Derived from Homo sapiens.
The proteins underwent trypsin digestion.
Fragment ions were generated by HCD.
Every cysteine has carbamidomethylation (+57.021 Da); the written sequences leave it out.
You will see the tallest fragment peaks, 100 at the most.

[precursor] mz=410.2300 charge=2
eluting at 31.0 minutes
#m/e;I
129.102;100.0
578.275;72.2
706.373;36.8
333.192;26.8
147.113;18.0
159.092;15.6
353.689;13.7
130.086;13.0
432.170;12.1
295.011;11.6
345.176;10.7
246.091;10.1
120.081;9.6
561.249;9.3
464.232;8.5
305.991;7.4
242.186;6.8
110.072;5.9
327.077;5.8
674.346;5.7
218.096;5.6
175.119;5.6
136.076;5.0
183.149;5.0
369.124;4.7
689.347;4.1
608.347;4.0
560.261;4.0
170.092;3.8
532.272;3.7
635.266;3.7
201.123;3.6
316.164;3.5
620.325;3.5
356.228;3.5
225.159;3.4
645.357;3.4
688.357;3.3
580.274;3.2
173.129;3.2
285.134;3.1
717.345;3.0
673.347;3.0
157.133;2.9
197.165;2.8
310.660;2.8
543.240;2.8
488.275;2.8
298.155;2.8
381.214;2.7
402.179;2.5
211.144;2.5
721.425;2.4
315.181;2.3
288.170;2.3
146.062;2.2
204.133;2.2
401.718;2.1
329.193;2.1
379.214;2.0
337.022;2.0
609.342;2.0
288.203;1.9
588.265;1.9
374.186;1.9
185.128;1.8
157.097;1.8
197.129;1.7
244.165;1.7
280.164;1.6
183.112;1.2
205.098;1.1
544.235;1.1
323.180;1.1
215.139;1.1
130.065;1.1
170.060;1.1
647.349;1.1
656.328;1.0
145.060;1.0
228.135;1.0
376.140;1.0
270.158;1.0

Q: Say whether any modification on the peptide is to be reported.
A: Modifications to report: none.

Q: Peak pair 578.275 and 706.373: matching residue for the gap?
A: A difference of 128.098 is observed; it matches lysine (K), residue mass 128.095.

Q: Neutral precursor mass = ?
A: Using (m/z − 1.00728) × 2, the mass is 818.445 Da.

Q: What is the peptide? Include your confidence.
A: LKNMWK
Reliability: very high, 99%

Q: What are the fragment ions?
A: y1-H2O+ 129.10; y1-NH3+ 130.09; y1+ 147.11; Imm-W 159.09; int(NM-CO) 218.10; b2-NH3+ 225.16; b2+ 242.19; int(NM) 246.09; y2-H2O+ 315.18; y2-NH3+ 316.16; y2+ 333.19; y5-NH3++ 345.18; y5++ 353.69; b3+ 356.23; int(KNM) 374.19; precursor-NH3++ 401.72; int(NMW) 432.17; y3+ 464.23; y4-H2O+ 560.26; y4-NH3+ 561.25; y4+ 578.28; a5+ 645.36; b5-NH3+ 656.33; b5+ 673.35; y5-NH3+ 689.35; y5+ 706.37

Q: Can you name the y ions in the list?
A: y1, y2, y3, y4 and y5.

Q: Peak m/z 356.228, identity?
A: The ion b3+ gives the peak at m/z 356.228; it corresponds to the first 3 residues (LKN), charge 1+.

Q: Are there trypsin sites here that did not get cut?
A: missed=1; after K2.

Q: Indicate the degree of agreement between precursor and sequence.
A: Theoretical m/z 410.2309; mass error -2.2 ppm.